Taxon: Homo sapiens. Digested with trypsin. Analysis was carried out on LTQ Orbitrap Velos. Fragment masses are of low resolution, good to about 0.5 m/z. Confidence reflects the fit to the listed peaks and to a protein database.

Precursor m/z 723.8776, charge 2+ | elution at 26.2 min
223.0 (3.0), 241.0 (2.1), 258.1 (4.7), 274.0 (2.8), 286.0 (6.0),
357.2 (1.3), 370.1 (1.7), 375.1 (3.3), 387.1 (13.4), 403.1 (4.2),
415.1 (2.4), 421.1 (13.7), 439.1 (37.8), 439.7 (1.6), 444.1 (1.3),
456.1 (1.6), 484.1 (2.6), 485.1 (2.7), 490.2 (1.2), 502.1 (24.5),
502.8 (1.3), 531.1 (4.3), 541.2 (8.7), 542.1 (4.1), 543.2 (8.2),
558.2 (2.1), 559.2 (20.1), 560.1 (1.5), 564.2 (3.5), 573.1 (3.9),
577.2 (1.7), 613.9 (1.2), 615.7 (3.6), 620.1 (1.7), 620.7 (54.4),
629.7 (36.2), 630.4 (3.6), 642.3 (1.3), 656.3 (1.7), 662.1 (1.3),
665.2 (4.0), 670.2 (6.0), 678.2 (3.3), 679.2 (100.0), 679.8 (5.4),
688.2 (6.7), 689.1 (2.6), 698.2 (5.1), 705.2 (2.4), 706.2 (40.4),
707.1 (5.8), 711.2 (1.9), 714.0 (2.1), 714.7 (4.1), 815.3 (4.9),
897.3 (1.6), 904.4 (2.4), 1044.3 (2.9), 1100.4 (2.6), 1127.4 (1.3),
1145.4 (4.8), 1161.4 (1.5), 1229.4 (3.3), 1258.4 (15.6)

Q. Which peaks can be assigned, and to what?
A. 403.1 = y4; 679.2 = y6 +EF; 904.4 = y8 +PQ; 286.0 = b3 +DAV; 415.1 = b4 +E; 543.2 = b5 +K; 897.3 = b8 +PQE; 1044.3 = b9 +F; 1145.4 = b10 +T; 1258.4 = b11 +I; 629.7 = b11++; 1127.4 = b10-H2O; 620.7 = b11-H2O++; 258.1 = a3; 387.1 = a4

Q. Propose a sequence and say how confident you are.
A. DAVEKPQEFTIVA
Posterior probability: 0.99

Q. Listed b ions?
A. b3, b4, b5, b8, b9, b10 and b11.

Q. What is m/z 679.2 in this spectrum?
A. m/z 679.2 is assigned as y6, that is, the last 6 residues (EFTIVA), charge 1+.

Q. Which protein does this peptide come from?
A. Apolipoprotein B-100 (APOB, P04114), residues 2044 to 2056.